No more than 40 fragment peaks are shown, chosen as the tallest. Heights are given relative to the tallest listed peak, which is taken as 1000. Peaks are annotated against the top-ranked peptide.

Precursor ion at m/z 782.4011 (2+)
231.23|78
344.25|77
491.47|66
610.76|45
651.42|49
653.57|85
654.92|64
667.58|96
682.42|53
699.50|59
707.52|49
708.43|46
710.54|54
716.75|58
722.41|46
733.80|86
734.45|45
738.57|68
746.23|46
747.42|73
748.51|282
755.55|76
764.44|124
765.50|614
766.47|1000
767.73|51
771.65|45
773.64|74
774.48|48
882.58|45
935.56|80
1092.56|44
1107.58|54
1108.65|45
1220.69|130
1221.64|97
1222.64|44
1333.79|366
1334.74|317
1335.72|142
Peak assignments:
231.23 → y_2+
344.25 → y_3+
653.57 → y_6+
710.54 → y_7+
882.58 → y_9+
1092.56 → y_11+
682.42 → b_6+
1107.58 → b_11+
1220.69 → b_12+
1333.79 → b_13+
722.41 → b_7-NH3+
773.64 → prec-H2O++
1108.65 → b_11+ isotope
1221.64 → b_12+ isotope
1334.74 → b_13+ isotope
Candidate sequences:
* QQNTPIGDGPVLLPD - 0.99
Calculated mass: 1562.7940 Da
Share of listed intensity explained: 32%
Cleavages seen: 7 of 14

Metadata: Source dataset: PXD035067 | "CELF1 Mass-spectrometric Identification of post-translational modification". This sample is of Homo sapiens origin. Experimental condition: strain: MCF-10A; material: cells, GFP-CELF1 immunoprecipitate gel band; genotype: overexpression of GFP-tagged wild-type CELF1; extract: chymotrypsin digest. The proteins were cleaved with chymotrypsin. The instrument was Orbitrap Fusion Lumos, and the fragmentation method was CID. Fragment tolerance: 0.5 m/z.